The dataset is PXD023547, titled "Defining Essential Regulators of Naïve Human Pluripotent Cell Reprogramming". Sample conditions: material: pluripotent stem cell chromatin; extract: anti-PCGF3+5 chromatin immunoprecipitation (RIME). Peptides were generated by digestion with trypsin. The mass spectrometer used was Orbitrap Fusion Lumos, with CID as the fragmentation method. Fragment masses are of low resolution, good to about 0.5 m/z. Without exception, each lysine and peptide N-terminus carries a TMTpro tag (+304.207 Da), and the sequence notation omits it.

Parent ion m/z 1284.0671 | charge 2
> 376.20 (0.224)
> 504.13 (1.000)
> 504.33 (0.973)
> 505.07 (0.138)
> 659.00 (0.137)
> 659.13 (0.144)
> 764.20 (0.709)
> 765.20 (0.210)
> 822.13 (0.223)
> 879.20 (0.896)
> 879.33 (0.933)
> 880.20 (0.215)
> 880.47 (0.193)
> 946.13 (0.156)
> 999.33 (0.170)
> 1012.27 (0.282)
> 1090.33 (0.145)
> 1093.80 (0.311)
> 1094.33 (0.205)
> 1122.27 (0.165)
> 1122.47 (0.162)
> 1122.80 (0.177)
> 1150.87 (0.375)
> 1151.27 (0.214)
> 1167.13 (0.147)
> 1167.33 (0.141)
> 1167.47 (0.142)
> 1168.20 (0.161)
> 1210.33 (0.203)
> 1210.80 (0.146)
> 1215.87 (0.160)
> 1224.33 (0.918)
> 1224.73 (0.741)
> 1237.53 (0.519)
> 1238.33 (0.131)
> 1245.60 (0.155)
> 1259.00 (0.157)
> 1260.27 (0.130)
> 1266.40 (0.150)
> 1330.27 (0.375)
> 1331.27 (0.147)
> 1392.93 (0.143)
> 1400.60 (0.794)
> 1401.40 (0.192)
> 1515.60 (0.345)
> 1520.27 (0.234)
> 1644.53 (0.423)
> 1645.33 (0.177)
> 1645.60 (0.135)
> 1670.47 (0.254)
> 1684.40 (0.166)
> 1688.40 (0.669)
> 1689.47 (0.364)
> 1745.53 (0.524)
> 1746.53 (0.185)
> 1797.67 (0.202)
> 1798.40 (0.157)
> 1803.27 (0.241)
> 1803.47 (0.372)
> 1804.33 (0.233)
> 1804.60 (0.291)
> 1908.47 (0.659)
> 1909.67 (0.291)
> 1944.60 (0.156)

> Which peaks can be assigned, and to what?
y6 at 659.13; y7 +Y at 822.13; y10 +DET at 1167.13; y11 +Y at 1330.27; y14 +PNF at 1688.40; y15 +D at 1803.47; b1 +A at 376.20; b2 +Q at 504.13; b4 +PY at 764.20; b5 +D at 879.33; b7 +PN at 1090.33; b8 +F at 1237.53; b9 +Y at 1400.60; b10 +D at 1515.60; b11 +E at 1644.53; b12 +T at 1745.53; b13 +Y at 1908.47; y14-18 at 1670.47; b4 13C at 765.20; b5 13C at 880.20; b8 13C at 1238.33; y11 13C at 1331.27; y14 13C at 1689.47; b12 13C at 1746.53; y15 13C at 1804.33; b13 13C at 1909.67

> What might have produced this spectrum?
AQPYDPNFYDETYDYGGFT
Match probability: 0.99

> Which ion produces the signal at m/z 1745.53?
For m/z 1745.53, the assignment is b12: the first 12 residues (AQPYDPNFYDET), charge 1+.

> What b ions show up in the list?
b1, b2, b4, b5, b7, b8, b9, b10, b11, b12 and b13.